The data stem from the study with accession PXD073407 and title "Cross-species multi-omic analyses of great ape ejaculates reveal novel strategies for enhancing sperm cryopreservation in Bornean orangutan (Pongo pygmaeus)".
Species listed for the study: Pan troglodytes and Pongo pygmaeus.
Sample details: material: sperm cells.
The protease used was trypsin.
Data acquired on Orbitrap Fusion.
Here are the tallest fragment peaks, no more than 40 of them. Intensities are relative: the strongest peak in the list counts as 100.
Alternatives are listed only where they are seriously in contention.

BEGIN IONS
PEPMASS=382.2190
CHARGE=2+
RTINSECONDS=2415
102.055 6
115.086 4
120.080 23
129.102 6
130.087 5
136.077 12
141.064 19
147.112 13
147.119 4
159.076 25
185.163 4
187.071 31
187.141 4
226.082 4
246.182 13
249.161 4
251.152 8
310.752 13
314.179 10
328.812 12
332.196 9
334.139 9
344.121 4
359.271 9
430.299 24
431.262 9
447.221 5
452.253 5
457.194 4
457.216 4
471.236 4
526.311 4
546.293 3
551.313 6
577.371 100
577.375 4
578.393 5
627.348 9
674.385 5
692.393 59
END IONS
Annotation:
147.11  y1
246.18  y2
359.27  y3
430.30  y4
577.37  y5
692.39  y6
187.07  b2
334.14  b3
129.10  y1-H2O
130.09  y1-NH3
674.39  y6-H2O
159.08  a2
332.20  int(FAL)
431.26  int(FALV)
447.22  int(DFAL)
120.08  immonium F
Best match: ADFALVK (0.99)
PTMs: none | Explained intensity: 69% | Protein: Succinyl-CoA:3-ketoacid-coenzyme A transferase (G2HGY4) | Protein's organism: Pan troglodytes | Observed mass: 762.423 Da | Order taken from the database: none